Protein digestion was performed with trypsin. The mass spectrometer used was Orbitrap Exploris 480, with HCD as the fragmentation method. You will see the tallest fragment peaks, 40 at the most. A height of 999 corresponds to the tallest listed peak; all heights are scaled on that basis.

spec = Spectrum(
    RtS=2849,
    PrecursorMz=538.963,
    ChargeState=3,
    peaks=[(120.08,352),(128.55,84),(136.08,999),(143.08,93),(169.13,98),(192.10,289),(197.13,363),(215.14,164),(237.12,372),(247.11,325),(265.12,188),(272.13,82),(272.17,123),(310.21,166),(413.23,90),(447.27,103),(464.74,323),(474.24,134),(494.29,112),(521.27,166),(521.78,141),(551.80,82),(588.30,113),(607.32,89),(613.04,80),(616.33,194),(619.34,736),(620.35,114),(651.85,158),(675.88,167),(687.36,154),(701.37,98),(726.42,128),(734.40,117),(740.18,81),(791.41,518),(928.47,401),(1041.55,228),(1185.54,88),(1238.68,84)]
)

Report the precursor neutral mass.
First m/z − 1.00728, then × 3: 1613.867 Da.

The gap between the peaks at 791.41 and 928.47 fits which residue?
Measured gap 137.06 versus residue mass 137.06: a match to histidine (H).

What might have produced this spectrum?
#1 YTLPVIHGFIGQNR, probability 99%

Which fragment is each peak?
m/z 474.24: y4
m/z 734.40: y6
m/z 791.41: y7
m/z 928.47: y8
m/z 464.74: y8++
m/z 1041.55: y9
m/z 521.27: y9++
m/z 619.34: y11++
m/z 413.23: y11+++
m/z 675.88: y12++
m/z 726.42: y13++
m/z 265.12: b2
m/z 272.13: y2-NH3
m/z 247.11: b2-H2O
m/z 237.12: a2
m/z 169.13: int PV-CO
m/z 197.13: int PV
m/z 215.14: int TL
m/z 310.21: int LPV
m/z 447.27: int PVIH
m/z 120.08: imm. F
m/z 136.08: imm. Y